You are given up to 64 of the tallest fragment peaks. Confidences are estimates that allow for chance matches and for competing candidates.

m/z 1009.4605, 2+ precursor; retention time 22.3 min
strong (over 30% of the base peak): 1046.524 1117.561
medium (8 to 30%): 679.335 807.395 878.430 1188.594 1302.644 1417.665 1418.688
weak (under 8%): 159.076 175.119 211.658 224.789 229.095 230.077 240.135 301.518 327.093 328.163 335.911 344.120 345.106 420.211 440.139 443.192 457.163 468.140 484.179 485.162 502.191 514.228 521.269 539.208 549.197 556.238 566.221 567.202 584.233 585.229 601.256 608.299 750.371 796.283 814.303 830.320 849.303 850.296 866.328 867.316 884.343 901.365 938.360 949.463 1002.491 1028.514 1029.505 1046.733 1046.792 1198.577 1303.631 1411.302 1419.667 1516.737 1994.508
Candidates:
1) SADNNVDNAAPAAGAASGTTSR (99%)
Calculated monoisotopic mass: 2016.9097 Da
Precursor error: -1.6 ppm
Share of listed intensity explained: 77%
Backbone bonds with an ion: 15 of 21
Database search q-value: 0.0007
Precursor neutral mass: 2016.906 Da
Specificity: one end was not made by the enzyme
Marked peaks: y1 at 175.119, y5 at 521.269, y6 at 608.299, y7 at 679.335, y8 at 750.371, y9 at 807.395, y10 at 878.430, y11 at 949.463, y12 at 1046.524, y13 at 1117.561, y14 at 1188.594, y15 at 1302.644, y16 at 1417.665, y17 at 1516.737, b2 at 159.076, b5 at 502.191, b6 at 601.256, b8 at 830.320, b9 at 901.365, y12-H2O at 1028.514, y12-NH3 at 1029.505, b5-H2O at 484.179, b5-NH3 at 485.162, b6-NH3 at 584.233, b9-NH3 at 884.343, NN internal at 229.095, DN internal at 230.077, AAP internal at 240.135, NNV internal at 328.163, DNN internal at 344.120, DNNV internal at 443.192

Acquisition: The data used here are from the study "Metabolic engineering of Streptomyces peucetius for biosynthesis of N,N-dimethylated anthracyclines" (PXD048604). The sample was prepared from Streptomyces peucetius subsp. caesius. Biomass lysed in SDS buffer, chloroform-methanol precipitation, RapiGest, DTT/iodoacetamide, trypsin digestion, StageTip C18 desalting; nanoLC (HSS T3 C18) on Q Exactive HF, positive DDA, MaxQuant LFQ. The protease here was trypsin. The instrument in this experiment was Q Exactive HF; ions were fragmented by HCD.